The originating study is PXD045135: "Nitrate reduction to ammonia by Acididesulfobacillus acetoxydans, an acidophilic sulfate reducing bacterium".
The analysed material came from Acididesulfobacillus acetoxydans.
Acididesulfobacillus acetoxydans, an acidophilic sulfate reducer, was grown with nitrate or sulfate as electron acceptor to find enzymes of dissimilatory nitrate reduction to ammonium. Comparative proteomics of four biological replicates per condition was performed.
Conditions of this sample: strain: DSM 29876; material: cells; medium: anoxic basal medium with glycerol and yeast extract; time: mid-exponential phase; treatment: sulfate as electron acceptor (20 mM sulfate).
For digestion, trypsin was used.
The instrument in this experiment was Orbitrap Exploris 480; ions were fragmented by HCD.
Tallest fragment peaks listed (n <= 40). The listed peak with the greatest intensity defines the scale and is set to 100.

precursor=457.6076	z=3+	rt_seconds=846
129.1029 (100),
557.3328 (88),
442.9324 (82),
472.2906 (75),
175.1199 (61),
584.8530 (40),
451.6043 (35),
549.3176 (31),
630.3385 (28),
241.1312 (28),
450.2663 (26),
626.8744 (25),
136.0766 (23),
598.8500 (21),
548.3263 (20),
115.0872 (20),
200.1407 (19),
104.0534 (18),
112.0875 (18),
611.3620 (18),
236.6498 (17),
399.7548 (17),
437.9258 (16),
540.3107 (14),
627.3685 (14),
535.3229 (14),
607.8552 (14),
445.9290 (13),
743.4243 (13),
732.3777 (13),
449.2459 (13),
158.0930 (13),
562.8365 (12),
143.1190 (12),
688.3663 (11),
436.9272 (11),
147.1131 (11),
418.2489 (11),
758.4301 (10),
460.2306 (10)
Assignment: TRW(ox)LGIRPTVR (prob. 90%)
PTMs: oxidation on W3; Chemical formula: C61H103N21O15; Theoretical neutral mass: 1369.7943 Da; Matched intensity: 54%; Bond coverage: 8 of 10; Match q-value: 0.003; Source protein: Large ribosomal subunit protein uL2 (rplB, A0A8S0WLR4); Position in protein: 211-221; Neutral mass: 1369.801 Da
Peaks accounted for:
112.09	immonium R-NH3
158.09	y1-NH3
175.12	y1
236.65	y4++
241.13	b2-NH3
399.75	y7++
450.27	b7++
451.60	precursor-H2O+++
460.23	b3
472.29	y4
540.31	b9-H2O++
548.33	y9-H2O++
549.32	b9++
557.33	y9++
598.85	b10++
611.36	y5-NH3
626.87	y10-NH3++
630.34	b5
743.42	b6